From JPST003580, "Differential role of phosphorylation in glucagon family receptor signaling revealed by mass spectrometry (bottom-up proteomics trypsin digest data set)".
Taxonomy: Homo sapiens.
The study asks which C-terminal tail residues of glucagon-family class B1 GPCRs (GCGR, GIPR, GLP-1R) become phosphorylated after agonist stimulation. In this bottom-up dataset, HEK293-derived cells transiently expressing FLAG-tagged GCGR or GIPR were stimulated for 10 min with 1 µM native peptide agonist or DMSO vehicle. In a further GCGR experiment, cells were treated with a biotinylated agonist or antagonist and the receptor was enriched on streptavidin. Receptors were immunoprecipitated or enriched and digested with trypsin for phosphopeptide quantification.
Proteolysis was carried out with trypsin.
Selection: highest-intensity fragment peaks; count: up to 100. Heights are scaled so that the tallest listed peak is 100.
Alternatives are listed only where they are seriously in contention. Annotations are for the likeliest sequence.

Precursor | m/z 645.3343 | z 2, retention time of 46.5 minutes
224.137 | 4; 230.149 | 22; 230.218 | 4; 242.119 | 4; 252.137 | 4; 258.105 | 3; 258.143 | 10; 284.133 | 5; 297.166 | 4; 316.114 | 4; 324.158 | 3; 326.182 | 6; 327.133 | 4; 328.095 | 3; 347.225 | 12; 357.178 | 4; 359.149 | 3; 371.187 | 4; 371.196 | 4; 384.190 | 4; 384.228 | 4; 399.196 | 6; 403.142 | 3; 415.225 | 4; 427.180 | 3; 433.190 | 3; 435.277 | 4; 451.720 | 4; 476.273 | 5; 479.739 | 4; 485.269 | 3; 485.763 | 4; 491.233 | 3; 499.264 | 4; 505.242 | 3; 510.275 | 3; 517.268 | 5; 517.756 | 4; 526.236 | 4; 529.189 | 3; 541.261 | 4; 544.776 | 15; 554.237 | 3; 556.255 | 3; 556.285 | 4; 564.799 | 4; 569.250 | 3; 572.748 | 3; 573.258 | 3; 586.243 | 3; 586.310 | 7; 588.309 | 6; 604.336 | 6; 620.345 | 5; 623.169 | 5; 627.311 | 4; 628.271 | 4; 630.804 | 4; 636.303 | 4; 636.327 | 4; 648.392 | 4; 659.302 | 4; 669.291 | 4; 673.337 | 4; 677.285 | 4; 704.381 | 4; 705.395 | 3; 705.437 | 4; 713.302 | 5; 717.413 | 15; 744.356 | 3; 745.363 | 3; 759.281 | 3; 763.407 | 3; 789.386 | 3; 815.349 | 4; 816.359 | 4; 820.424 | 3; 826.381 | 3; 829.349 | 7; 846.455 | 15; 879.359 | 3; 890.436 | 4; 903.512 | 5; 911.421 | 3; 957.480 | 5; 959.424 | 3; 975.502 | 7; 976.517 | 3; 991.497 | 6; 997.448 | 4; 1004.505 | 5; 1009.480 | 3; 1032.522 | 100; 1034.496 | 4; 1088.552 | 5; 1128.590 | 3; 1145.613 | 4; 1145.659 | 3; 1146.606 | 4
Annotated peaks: 1032.522 (y9) | 230.149 (a2) | 717.413 (y6) | 846.455 (y7) | 347.225 (y3) | 258.143 (b2) | 975.502 (y8) | 586.310 (y5-H2O) | 604.336 (y5) | 957.480 (y8-H2O) | 476.273 (y4) | 316.114 (int. GEE) | 564.799 (y10-NH3 2+) | 1145.613 (y10) | 479.739 (y8-NH3 2+) | 415.225 (y7-NH3 2+) | 371.196 (int. EIQ) | 636.327 (precursor-H2O 2+) | 1128.590 (y10-NH3) | 573.258 (b5)
Proposed peptides:
1. [+57.0215]-SLGEEIQESLK (prob. 80%)
Precursor neutral mass: 1288.654 Da